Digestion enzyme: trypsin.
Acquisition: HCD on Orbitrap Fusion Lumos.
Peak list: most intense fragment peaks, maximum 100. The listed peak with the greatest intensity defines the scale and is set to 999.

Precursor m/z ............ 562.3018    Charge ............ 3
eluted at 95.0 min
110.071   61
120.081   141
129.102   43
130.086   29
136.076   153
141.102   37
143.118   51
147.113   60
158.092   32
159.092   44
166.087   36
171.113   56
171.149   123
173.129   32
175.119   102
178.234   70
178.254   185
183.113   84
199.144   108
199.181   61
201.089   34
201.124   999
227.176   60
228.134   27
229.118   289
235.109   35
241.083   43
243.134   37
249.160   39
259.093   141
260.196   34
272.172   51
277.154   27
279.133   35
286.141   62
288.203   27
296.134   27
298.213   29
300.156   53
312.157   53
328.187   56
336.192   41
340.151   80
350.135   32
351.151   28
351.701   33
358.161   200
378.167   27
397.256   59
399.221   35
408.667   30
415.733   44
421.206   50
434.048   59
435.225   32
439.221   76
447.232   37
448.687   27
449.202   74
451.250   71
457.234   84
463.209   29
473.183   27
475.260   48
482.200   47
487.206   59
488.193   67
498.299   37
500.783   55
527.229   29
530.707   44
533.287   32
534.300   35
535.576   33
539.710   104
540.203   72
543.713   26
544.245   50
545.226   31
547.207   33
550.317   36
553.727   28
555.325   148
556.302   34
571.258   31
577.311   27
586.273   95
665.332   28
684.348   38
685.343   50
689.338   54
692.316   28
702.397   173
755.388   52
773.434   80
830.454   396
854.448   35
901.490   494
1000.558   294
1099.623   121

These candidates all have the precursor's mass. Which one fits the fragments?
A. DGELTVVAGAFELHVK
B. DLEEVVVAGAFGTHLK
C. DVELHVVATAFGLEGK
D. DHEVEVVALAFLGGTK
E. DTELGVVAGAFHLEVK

Choice B (DLEEVVVAGAFGTHLK). Count the b and y ions that match: 1 for A, 21 for B, 3 for C, 1 for D and 1 for E.

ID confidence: 99%
What each peak is: 201.124 is a2; 901.490 is y9; 830.454 is y8; 1000.558 is y10; 229.118 is b2; 358.161 is b3; 702.397 is y6; 555.325 is y5; 120.081 is F immonium; 259.093 is int(EE); 171.149 is int(VV-CO); 1099.623 is y11; 199.144 is int(VV); 586.273 is b5; 773.434 is y7; 340.151 is b3-H2O; 451.250 is y9++; 110.071 is H immonium; 147.113 is y1; 397.256 is y3; 487.206 is b4; 328.187 is int(EVV); 171.113 is int(VA); 500.783 is y10++; 143.118 is int(VA-CO); 685.343 is b6; 415.733 is y8++; 241.083 is int(EE-H2O); 129.102 is y1-H2O; 243.134 is int(LE); 498.299 is y4; 550.317 is y11++; 556.302 is precursor-H2O+++; 260.196 is y2; 351.701 is y6++; 130.086 is y1-NH3; 298.213 is int(VVV); 296.134 is int(GTH); 228.134 is int(VAG)